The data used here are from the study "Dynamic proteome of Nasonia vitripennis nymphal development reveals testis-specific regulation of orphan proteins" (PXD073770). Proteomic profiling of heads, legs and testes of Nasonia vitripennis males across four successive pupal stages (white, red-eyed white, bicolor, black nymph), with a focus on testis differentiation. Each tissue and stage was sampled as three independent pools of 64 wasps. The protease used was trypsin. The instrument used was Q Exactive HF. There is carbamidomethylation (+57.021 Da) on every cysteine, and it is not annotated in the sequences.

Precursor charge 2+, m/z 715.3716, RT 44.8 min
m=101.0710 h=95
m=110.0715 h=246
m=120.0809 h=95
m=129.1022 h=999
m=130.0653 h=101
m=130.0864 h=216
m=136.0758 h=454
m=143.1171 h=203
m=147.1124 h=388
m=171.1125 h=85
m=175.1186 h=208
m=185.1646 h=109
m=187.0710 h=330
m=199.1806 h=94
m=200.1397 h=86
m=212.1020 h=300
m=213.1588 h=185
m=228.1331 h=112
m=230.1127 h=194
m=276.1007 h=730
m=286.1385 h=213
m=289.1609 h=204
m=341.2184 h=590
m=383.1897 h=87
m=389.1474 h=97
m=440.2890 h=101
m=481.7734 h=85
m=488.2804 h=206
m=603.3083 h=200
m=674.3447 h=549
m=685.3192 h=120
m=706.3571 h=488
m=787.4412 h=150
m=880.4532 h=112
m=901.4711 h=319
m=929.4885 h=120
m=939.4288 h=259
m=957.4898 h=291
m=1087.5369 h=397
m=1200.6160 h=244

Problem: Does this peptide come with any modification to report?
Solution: No modification to report.

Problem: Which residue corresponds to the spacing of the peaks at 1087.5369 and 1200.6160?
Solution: The peaks are 113.0791 apart, matching leucine or isoleucine (L/I) with residue mass 113.0841.

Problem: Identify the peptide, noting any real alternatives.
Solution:
1. QTLGENIADNGGLK, probable

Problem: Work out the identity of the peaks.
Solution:
- y1-H2O, 129.1022
- y7, 674.3447
- parent-H2O 2+, 706.3571
- y11, 1087.5369
- y1, 147.1124
- y9, 901.4711
- b2-H2O, 212.1020
- y12, 1200.6160
- y1-NH3, 130.0864
- y5, 488.2804
- y6, 603.3083
- b2, 230.1127
- int. GGL, 228.1331
- a1, 101.0710
- b4-NH3, 383.1897

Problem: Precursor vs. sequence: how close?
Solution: The expected m/z is 715.3677, making the error +5.4 ppm.